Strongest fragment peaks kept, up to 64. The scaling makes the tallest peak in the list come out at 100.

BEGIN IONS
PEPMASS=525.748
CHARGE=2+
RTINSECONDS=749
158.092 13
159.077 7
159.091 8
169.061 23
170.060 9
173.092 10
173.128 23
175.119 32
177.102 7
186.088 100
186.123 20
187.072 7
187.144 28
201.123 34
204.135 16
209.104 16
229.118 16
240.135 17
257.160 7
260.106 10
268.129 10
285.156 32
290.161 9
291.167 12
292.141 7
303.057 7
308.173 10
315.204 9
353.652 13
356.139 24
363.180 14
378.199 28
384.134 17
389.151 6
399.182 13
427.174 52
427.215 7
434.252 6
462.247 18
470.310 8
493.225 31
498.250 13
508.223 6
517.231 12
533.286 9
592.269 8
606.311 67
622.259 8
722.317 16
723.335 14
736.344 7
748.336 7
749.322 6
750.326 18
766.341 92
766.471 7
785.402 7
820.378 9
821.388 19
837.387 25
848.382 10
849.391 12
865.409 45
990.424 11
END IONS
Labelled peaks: 186.088 b2; 766.341 y7; 606.311 y6; 427.174 b4-H2O; 865.409 y8; 201.123 int LD-CO; 285.156 b3; 493.225 y5; 378.199 y4; 169.061 b2-NH3; 186.123 y2-H2O; 229.118 int LD; 204.135 y2; 158.092 a2; 291.167 y3; 517.231 parent-NH3(2+); 260.106 int VC(cam); 268.129 b3-NH3; 848.382 y8-NH3; 257.160 a3; 748.336 y7-H2O; 389.151 int C(cam)LD; 749.322 y7-NH3
Best candidate: ANVC(cam)LDSSGK (confidence 0.99)
Modified residues: carbamidomethylation on C4; Monoisotopic mass: 1049.4812 Da; Share of listed intensity explained: 56%; Bonds covered: 7 of 9; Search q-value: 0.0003; Residues whose order the peaks leave open: A1-N2, G9-K10

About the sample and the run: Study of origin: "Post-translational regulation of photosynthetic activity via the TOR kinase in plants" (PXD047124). Species sampled: Nicotiana benthamiana. Agroinfiltrated leaves; biotin-labelled proteins enriched on streptavidin beads, or GFP-fusions immunoprecipitated with anti-GFP nanobody beads; on-bead or S-trap trypsin digestion; C18 nanoLC, Q Exactive Plus positive mode, top-10 DDA. Experimental condition: material: leaf; treatment: biotin labelling; time: 2 h; extract: streptavidin enrichment of biotinylated proteins. Proteins were subjected to digestion with trypsin. Tandem mass spectra were obtained by HCD.